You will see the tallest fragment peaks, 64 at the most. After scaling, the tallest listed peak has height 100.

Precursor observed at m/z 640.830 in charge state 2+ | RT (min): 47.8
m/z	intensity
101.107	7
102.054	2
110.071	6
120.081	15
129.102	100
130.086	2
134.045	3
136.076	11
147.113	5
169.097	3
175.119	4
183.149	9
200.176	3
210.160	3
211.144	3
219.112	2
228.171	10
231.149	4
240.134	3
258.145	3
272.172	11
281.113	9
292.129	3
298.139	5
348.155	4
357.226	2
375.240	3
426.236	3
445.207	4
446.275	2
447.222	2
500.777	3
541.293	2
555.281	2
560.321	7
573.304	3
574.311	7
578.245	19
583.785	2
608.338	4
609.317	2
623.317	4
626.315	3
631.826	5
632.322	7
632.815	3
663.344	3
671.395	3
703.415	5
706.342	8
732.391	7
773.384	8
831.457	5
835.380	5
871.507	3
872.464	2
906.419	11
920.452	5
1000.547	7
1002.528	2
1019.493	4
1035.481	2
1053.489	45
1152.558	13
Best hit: KVFAEKPAEFD
Confidence in the match: very strong, 99%
Other possibilities: none
Bonds covered: 9 of 10 | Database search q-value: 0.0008 | Termini: one end was not made by the enzyme
Labelled peaks: y1 = 134.045 | y2 = 281.113 | y5 = 578.245 | y6 = 706.342 | y7 = 835.380 | y8 = 906.419 | y9 = 1053.489 | y10 = 1152.558 | b2 = 228.171 | b3 = 375.240 | b4 = 446.275 | b6 = 703.415 | b8 = 871.507 | b9 = 1000.547 | b9 2+ = 500.777 | b10 2+ = 574.311 | y9-H2O = 1035.481 | b2-H2O = 210.160 | b2-NH3 = 211.144 | b3-H2O = 357.226 | a1 = 101.107 | a2 = 200.176 | precursor-H2O 2+ = 631.826 | precursor-NH3 2+ = 632.322 | int(PA) = 169.097 | int(FA) = 219.112 | int(EK-H2O) = 240.134 | int(EK) = 258.145 | int(PAE) = 298.139 | int(FAE) = 348.155 | int(AEKP) = 426.236 | int(PAEF) = 445.207 | int(VFAE) = 447.222 | imm(E) = 102.054 | imm(F) = 120.081

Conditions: Digestion: trypsin. Instrument used: Orbitrap Exploris 480. Fragmentation used: HCD.